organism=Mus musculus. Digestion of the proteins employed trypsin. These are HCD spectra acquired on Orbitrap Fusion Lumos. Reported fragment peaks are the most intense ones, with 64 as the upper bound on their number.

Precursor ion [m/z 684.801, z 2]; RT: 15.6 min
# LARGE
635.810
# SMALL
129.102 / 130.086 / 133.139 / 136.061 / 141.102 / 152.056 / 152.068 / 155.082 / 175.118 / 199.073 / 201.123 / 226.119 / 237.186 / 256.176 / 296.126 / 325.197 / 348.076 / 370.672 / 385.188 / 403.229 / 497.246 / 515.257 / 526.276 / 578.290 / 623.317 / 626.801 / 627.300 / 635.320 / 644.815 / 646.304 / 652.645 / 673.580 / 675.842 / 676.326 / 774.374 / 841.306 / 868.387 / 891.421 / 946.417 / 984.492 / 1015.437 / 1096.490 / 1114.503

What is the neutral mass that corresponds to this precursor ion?
1367.587 Da, i.e. (m/z − 1.00728) × 2.

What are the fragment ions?
y1 +R 175.12, y3 +LD 403.23, y7 774.37, y9 +GD 946.42, b2 +RV 256.18, y10-H3PO4 1015.44, y11-H3PO4 1114.50, b3-H3PO4 325.20, b5-H3PO4 497.25, b9-H3PO4 868.39, b11-H3PO4 1096.49, prec-H3PO4^2+ 635.81

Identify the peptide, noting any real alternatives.
RVS[Phospho]GDGAQDLDR
Probability: 99%